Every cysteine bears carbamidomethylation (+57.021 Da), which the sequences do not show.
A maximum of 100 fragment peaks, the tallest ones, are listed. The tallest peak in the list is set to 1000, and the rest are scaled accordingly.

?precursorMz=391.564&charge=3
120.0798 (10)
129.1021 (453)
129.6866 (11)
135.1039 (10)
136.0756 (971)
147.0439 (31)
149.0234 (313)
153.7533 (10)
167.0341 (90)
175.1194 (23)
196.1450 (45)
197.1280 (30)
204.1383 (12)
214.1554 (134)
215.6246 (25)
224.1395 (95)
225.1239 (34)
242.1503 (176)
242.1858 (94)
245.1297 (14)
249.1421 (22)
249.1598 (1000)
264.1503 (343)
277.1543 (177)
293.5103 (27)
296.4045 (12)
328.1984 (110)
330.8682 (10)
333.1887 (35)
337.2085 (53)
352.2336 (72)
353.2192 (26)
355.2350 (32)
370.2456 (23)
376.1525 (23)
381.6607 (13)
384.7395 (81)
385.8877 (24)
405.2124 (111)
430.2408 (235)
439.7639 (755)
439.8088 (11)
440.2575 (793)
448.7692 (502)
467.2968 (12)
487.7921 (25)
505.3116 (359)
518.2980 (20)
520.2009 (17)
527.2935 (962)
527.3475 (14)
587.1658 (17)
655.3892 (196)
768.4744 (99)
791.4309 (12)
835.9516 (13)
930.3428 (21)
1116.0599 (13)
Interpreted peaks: {"136.0756": "Y immonium", "175.1194": "y(1)", "214.1554": "internal IQ-CO", "215.6246": "y(4)++", "242.1503": "internal IQ", "242.1858": "internal LK", "249.1598": "a(2)", "264.1503": "y(5)++", "277.1543": "b(2)", "328.1984": "y(6)++", "333.1887": "y(3)", "337.2085": "y(9)+++", "355.2350": "internal IQL", "370.2456": "internal QLK", "384.7395": "y(7)++", "385.8877": "precursor-NH3+++", "405.2124": "b(3)", "430.2408": "y(4)", "439.7639": "y(8)-H2O++", "440.2575": "b(8)-H2O++", "448.7692": "y(8)++", "467.2968": "internal QLKP", "505.3116": "y(9)++", "518.2980": "b(4)", "527.2935": "y(5)", "655.3892": "y(6)", "768.4744": "y(7)"}
Leading candidate: YIQLKPPGTR - confident, 99%
Mods: none | Chemical formula: C54H89N15O14 | Bonds covered: 8 of 9 | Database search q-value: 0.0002 | Protein: Pre-mRNA-splicing factor cwf7 (cwf7, Q9USV3) | Protein positions: 80-89 | Observed mass: 1171.670 Da

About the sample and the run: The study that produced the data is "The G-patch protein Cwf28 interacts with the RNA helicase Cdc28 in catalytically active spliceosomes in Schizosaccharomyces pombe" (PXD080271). The sample derives from Schizosaccharomyces pombe. Recorded for this sample: strain: h- cwf28-TAP::KanMX4; genotype: Cwf28 C-terminally TAP-tagged; material: tandem affinity purification eluate from cells; treatment: bait: Cwf28-TAP; medium: YE + 5S, 32 °C; extract: tandem affinity purification, tryptic digest. For digestion, trypsin was used. Instrument = LTQ Orbitrap Elite; fragmentation = HCD.